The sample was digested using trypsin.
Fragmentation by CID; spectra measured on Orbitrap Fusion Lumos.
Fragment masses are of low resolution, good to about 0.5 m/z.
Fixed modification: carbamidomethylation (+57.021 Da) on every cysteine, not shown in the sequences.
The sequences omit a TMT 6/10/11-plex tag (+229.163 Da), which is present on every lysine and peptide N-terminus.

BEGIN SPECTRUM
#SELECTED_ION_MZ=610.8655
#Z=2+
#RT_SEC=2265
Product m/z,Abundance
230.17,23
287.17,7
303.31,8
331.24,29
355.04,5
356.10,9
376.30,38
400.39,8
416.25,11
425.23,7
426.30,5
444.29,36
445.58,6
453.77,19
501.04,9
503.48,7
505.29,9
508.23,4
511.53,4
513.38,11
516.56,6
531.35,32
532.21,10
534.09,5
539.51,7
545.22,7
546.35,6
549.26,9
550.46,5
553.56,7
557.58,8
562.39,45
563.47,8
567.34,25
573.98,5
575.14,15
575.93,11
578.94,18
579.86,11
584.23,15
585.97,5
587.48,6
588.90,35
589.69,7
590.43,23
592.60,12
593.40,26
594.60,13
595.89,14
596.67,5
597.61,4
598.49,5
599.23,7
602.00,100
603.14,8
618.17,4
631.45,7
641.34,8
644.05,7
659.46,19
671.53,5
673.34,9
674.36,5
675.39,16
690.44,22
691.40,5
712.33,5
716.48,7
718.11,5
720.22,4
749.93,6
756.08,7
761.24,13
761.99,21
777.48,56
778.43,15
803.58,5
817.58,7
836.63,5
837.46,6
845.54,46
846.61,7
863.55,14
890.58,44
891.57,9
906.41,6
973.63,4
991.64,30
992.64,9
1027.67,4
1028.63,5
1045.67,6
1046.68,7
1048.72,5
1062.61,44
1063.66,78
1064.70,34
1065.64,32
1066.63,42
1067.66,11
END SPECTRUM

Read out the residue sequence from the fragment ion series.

From precursor m/z 610.8655 and charge 2+, the neutral mass comes to 1219.716 Da.

y ladder (C-terminus first), start = water + proton (19.018):
y1 376.30: +357.28 = K(+229.16)
y2 505.29: +128.99 = E
y3 562.39: +57.10 = G
y4 690.44: +128.05 = Q
y5 777.48: +87.04 = S
y6 890.58: +113.10 = L/I
Subtract the last y ion from the whole peptide (MH+): 330.14 = T with the terminal +229.16

b ladder, starting at 1.007 for a proton, read from the N-terminus:
b1 331.24: +330.23 = T with the terminal +229.16
b2 444.29: +113.05 = L/I
b3 531.35: +87.06 = S
b4 659.46: +128.11 = Q
b5 716.48: +57.02 = G
b6 845.54: +129.06 = E
Interval from the last b ion to the full peptide (MH+ less H2O): 357.17 = K(+229.16)

It matches TLSQGEK, which is 1219.718 Da by calculation. The mass differences alone cannot distinguish L from I.

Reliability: 98%
Matched peaks:
602.00 → precursor-H2O++
777.48 → y5
845.54 → b6
562.39 → y3
890.58 → y6
376.30 → y1
444.29 → b2
531.35 → b3
331.24 → b1
690.44 → y4
659.46 → b4
778.43 → y5 M+1
416.25 → a2
513.38 → b3-H2O
532.21 → b3 M+1
891.57 → y6 M+1
505.29 → y2
641.34 → b4-H2O
563.47 → y3 M+1
303.31 → a1
716.48 → b5
631.45 → a4
846.61 → b6 M+1
503.48 → a3
691.40 → y4 M+1